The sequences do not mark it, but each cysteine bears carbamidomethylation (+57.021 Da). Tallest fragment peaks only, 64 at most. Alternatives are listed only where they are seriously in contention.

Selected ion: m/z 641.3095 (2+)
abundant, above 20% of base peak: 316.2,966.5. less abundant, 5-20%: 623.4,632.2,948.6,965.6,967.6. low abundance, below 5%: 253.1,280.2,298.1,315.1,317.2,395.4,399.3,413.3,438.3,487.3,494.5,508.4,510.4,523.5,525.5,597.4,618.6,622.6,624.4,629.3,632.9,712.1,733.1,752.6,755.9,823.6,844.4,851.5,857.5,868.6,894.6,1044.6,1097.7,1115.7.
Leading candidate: R[Label:13C(6)15N(4)]AAEAENVDMR[Label:13C(6)15N(4)]
Match confidence: firm, 99%
Formula: C37[13C]12H84N10[15N]8O19S | Monoisotopic mass: 1280.6046 Da | Mass error: -0.1 ppm | Explained intensity: 75% | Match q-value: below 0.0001 | Protein match: Translation initiation factor IF-2 (infB, A6QGG8) | Position in protein: 574-584 | Species: Staphylococcus aureus | Observed mass: 1280.604 Da | Order not fixed by the main ion series: A2-E4, A5-V8, M10-R11
Ion assignments:
298.1,y2-H2O
316.2,y2
413.3,y3-H2O
438.3,b4
632.2,prec-H2O²⁺
844.4,y7
851.5,b8
948.6,b9-H2O
966.5,b9
967.6,b9 13C
1115.7,y10

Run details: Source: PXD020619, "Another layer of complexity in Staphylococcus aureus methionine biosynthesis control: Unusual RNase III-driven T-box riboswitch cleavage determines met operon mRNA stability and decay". Sample: Staphylococcus aureus subsp. aureus str. Newman. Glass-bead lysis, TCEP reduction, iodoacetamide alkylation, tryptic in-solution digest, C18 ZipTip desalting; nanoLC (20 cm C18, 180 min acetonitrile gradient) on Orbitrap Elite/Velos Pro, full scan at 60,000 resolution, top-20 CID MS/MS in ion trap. Sample details: strain: Newman; material: cells; medium: chemically defined medium without methionine; treatment: methionine addition after methionine deprivation; dose: 10 mM methionine. Proteins were proteolysed with trypsin. Expect fragment mass errors of up to 0.5 m/z.